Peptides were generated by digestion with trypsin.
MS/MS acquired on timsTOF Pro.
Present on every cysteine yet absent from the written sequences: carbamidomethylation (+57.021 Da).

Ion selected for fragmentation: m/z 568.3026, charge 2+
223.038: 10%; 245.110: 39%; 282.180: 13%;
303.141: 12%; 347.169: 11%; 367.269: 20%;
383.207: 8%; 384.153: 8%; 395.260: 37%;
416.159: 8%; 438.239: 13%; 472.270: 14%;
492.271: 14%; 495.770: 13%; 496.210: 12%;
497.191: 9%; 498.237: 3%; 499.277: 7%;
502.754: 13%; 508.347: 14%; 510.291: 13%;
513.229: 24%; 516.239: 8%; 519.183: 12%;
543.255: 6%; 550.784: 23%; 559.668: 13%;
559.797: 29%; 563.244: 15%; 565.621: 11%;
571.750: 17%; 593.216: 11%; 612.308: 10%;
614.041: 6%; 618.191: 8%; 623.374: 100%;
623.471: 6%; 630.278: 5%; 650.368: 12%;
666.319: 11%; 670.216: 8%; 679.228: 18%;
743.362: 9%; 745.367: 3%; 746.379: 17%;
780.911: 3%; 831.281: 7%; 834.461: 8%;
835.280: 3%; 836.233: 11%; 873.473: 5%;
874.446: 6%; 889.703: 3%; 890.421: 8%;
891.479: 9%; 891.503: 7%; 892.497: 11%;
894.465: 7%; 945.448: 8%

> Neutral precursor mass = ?
1134.591 Da. Working: subtract the proton mass 1.00728 from the m/z, then multiply by 2.

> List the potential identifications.
IPAIIDPNGPE, 0.99

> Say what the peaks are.
y2 245.110, b3 282.180, a4 367.269, DPNG internal 384.153, b4 395.260, y5-NH3 496.210, b5 508.347, PAIID internal 510.291, y5 513.229, precursor-NH3(2+) 559.797, b6 623.374, b8 834.461, b9-H2O 873.473, b9 891.503

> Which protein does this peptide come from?
Glutathione S-transferase (CCNA_01376, A0A0H3C976), residues 71 to 81.

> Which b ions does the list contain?
b3, b4, b5, b6, b8 and b9.